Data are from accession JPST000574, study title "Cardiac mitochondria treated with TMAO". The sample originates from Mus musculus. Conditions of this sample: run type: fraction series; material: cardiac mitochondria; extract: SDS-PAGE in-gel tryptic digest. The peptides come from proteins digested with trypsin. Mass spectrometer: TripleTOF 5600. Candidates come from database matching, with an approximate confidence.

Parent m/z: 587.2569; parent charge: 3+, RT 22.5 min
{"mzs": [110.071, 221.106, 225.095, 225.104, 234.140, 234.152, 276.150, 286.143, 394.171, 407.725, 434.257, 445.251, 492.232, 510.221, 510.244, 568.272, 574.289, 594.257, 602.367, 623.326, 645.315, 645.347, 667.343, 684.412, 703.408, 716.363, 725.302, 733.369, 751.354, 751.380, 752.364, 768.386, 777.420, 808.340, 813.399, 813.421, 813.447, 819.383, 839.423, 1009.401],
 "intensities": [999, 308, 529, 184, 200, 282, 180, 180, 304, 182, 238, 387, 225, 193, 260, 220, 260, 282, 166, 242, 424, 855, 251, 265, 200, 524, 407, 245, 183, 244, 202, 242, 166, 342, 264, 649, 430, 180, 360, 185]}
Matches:
* HSVGELQHM(+15.99)MAEC(+57.02)SK 0.75
* HSVGELQHMM(+15.99)AEC(+57.02)SK 0.20
Positional isomers that this scan does not fully resolve.
Protein: Carnitine O-palmitoyltransferase 2, mitochondrial (Cpt2, P52825); Position in protein: 523-537; Measured neutral mass: 1758.749 Da
Annotation under the best match:
234.14  y2
394.17  y3
594.26  y5
725.30  y6
1009.40  y8
225.10  b2
510.22  b5
623.33  b6
751.38  b7
808.34  y7-64
492.23  b5-18
733.37  b7-18
286.14  internal-VGE
110.07  immonium H